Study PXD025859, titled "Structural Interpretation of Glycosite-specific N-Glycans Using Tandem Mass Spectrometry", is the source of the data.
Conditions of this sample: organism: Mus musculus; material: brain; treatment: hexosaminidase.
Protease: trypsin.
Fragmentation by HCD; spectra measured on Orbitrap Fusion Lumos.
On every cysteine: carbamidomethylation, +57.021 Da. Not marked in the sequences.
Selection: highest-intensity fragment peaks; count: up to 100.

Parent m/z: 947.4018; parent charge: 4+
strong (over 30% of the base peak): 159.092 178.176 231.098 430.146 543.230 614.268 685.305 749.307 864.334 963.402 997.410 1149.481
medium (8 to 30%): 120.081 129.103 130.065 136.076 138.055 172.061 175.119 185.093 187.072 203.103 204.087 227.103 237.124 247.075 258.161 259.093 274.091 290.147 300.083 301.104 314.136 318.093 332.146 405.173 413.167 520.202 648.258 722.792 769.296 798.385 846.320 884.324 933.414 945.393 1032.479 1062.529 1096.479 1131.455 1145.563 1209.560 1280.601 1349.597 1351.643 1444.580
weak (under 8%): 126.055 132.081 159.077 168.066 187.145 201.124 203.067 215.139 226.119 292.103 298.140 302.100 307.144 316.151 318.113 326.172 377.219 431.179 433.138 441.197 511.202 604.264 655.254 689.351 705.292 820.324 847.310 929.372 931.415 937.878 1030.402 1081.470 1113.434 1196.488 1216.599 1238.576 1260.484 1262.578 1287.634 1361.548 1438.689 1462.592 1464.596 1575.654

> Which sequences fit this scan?
1) TETYDDYKDETTIDDSIMDADSLWVDTQDDDR, confident, 99%

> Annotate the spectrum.
m/z 864.33: y7
m/z 963.40: y8
m/z 159.09: W immonium
m/z 1149.48: y9
m/z 749.31: y6
m/z 231.10: b2
m/z 290.15: y2
m/z 175.12: y1
m/z 203.10: a2
m/z 136.08: Y immonium
m/z 405.17: y3
m/z 1131.46: b9
m/z 332.15: b3
m/z 520.20: y4
m/z 846.32: y7-H2O
m/z 247.08: int MD
m/z 318.09: int DDS
m/z 314.14: b3-H2O
m/z 648.26: y5
m/z 187.07: int DA
m/z 1444.58: b12-H2O
m/z 722.79: b12-H2O^2+
m/z 300.08: int DDS-H2O
m/z 1349.60: y11
m/z 945.39: y8-H2O
m/z 201.12: int SI
m/z 1262.58: y10
m/z 847.31: y7-NH3
m/z 433.14: int MDAD
m/z 203.07: int DS
m/z 1462.59: b12
m/z 1260.48: b10
m/z 1361.55: b11
m/z 937.88: b16-H2O^2+
m/z 159.08: int DA-CO
m/z 431.18: int IDDS
m/z 187.15: int TI-CO
m/z 302.10: int DAD
m/z 298.14: int DSI-H2O
m/z 215.14: int TI
m/z 1113.43: b9-H2O
m/z 316.15: int DSI
m/z 318.11: int MDA